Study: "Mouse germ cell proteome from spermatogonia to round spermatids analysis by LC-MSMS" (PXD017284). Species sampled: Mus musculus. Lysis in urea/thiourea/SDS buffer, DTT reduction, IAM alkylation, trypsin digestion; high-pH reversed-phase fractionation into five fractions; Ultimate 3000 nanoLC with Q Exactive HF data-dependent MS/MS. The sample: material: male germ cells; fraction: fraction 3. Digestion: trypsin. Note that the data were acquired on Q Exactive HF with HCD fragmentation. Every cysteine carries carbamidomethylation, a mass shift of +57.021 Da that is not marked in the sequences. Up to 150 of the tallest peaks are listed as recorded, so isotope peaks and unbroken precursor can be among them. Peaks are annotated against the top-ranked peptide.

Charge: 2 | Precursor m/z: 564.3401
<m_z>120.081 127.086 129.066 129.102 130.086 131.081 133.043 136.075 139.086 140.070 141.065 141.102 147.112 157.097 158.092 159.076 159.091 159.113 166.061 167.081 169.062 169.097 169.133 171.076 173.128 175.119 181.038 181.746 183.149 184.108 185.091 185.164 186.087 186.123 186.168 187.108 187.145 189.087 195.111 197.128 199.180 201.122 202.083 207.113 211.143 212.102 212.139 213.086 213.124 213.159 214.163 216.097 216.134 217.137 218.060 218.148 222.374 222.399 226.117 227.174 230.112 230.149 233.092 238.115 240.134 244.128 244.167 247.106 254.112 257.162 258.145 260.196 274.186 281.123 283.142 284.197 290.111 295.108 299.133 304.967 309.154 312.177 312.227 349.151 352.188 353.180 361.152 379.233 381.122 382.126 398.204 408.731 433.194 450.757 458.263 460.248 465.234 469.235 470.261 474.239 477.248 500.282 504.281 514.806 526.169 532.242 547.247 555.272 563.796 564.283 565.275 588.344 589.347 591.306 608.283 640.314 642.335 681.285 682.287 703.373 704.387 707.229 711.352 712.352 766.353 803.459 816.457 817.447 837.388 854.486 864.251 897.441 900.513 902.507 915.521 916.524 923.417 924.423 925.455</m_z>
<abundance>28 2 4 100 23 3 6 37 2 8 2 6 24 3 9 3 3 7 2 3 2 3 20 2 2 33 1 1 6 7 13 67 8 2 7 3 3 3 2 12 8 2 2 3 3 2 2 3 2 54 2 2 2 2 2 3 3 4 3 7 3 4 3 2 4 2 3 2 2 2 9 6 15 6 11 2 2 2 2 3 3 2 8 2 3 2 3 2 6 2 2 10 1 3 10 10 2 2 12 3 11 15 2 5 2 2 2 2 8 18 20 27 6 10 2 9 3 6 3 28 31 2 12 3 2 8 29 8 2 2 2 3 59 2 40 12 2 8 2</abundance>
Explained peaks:
| m/z | ion |
|---|---|
| 175.119 | y_1 +R |
| 274.186 | y_2 +V |
| 460.248 | y_4 +GE |
| 588.344 | y_5 +K |
| 703.373 | y_6 +D |
| 352.188 | y_6++ |
| 816.457 | y_7 +L |
| 408.731 | y_7++ |
| 915.521 | y_8 +V |
| 458.263 | y_8++ |
| 514.806 | y_9++ +I |
| 213.159 | b_2 +VI |
| 312.227 | b_3 +V |
| 854.486 | b_8 |
| 158.092 | y_1-NH3 |
| 257.162 | y_2-NH3 |
| 185.164 | a_2 |
| 186.168 | a_2 isotope |
| 214.163 | b_2 isotope |
| 589.347 | y_5 isotope |
| 916.524 | y_8 isotope |
Top hit: VIVLDKGEVR
Match confidence: secure
Modifications: none
Elemental formula: C50H90N14O15
Calculated mass: 1126.6710 Da
Intensity explained: 33%
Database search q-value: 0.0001
Species: Mus musculus
Stretches of unproven order: G7-E8
Probable co-eluting peptide: TKPVLSSLER (2+), giving b_2 230.149, y_5 591.306, y_6 704.387, y_7 803.459, y_8 900.513